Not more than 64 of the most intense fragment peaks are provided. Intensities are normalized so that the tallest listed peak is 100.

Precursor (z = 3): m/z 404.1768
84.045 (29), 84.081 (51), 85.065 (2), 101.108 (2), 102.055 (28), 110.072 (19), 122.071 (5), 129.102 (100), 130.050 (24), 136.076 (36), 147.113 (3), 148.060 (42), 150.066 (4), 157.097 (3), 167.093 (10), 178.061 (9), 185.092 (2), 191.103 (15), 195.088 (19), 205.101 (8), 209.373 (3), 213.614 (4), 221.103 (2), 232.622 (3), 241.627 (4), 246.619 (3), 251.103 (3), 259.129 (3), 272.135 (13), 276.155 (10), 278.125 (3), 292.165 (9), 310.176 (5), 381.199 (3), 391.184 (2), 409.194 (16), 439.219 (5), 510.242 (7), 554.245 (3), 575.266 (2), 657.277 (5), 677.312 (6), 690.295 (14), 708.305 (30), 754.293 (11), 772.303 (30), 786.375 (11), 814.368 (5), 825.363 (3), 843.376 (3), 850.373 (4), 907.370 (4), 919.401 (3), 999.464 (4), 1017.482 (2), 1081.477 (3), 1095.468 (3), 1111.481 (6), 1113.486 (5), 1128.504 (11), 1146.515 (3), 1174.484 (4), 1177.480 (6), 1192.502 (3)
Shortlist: {"RDHTM(ox)DYKE": "very strong, 99%"}
Mods: oxidation on M5
Formula: C49H75N15O19S
Calculated monoisotopic mass: 1209.5084 Da
Precursor mass error: +0.1 ppm
Backbone bonds with an ion: 7 of 8
Observed mass: 1209.509 Da
Termini: one end was not made by the enzyme
Stretches of unproven order: R1-D2
Matched peaks: imm E-18 at 84.045, imm K-17 at 84.081, imm K at 101.108, imm E at 102.055, imm H at 110.072, y1-18 at 130.050, imm Y at 136.076, y1 at 148.060, b3^2 at 205.101, b4-18^2 at 246.619, y2-17 at 259.129, b2 at 272.135, y2 at 276.155, a3 at 381.199, b3-18 at 391.184, b3 at 409.194, y3 at 439.219, b4 at 510.242, y4 at 554.245, b5 at 657.277, b6-64 at 708.305, b6-18 at 754.293, b6 at 772.303, b8-64 at 999.464

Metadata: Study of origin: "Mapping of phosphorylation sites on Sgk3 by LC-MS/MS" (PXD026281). The sample material stems from Homo sapiens. Recorded for this sample: strain: HEK 293T cells (expression host); material: purified recombinant Sgk3 protein; extract: GluC digest. Digestion of the proteins employed Glu-C. Note that the instrument was Q Exactive. The software merged each recognised isotope cluster into one peak at charge 1.